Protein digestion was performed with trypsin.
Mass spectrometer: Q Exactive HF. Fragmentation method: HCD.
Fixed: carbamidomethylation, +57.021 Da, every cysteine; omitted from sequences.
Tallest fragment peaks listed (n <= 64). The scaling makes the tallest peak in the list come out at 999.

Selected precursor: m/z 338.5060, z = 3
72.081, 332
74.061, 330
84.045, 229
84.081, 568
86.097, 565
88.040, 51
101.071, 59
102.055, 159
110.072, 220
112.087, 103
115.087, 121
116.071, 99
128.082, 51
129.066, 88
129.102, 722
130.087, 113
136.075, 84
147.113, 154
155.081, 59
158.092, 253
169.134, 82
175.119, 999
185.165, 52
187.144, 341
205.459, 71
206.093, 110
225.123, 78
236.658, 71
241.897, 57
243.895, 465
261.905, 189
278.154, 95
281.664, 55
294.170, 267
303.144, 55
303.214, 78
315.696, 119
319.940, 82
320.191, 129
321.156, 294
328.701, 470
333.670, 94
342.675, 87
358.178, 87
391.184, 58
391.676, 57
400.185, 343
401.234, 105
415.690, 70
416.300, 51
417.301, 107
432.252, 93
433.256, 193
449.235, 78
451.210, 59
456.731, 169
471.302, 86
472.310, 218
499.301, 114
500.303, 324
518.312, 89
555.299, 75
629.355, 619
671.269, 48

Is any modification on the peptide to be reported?
No, none.

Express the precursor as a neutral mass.
1012.496 Da, where the mass equals 3 times (m/z − 1.00728).

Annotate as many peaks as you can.
y1 147.113
y1 2+ 74.061
y4 555.299
y4 2+ 278.154
y5 2+ 342.675
y6 2+ 400.185
y7 2+ 456.731
y1-H2O 129.102
y1-NH3 130.087
y5-H2O 2+ 333.670
y6-H2O 2+ 391.184
y6-NH3 2+ 391.676
a2 187.144
E-H2O immonium 84.045
K-NH3 immonium 84.081
L/I immonium 86.097
D immonium 88.040
E immonium 102.055
H immonium 110.072
R-NH3 immonium 112.087

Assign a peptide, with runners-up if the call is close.
TLDEHRDK
Match confidence: firm

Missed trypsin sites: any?
Missed cleavage count: 1; located after R6.

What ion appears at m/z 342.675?
At m/z 342.675 the ion is y5 2+, which denotes the last 5 residues (EHRDK), charge 2+.

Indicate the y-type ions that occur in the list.
y1, y4, y5, y6 and y7.